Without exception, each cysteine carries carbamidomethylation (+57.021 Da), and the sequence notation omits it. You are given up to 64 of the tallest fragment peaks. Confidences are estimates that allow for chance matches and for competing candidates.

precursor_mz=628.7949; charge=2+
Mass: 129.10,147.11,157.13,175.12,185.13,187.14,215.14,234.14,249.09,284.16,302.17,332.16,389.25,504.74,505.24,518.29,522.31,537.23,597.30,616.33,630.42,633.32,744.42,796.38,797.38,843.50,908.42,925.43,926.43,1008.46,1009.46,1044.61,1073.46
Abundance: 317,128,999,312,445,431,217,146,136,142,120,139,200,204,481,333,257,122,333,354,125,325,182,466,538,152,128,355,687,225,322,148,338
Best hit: ALM[Oxidation]EYDETLR (prob. 99%)
Chemical formula: C53H85N13O20S
Matched intensity: 39%
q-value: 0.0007
Neutral mass: 1255.575 Da
Stretches of unproven order: A1-L2, T8-L9
Labelled peaks:
| m/z | ion |
|---|---|
| 157.13 | a2 |
| 175.12 | y1 |
| 185.13 | b2 |
| 332.16 | b3 |
| 389.25 | y3 |
| 518.29 | y4 |
| 633.32 | y5 |
| 796.38 | y6 |
| 925.43 | y7 |
| 1008.46 | y8-64 |

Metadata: Sample details: material: biological traces on historical clothing; extract: SDS-PAGE single band, trypsin digest. The proteins were cleaved with trypsin. Acquisition instrument: Orbitrap Astral.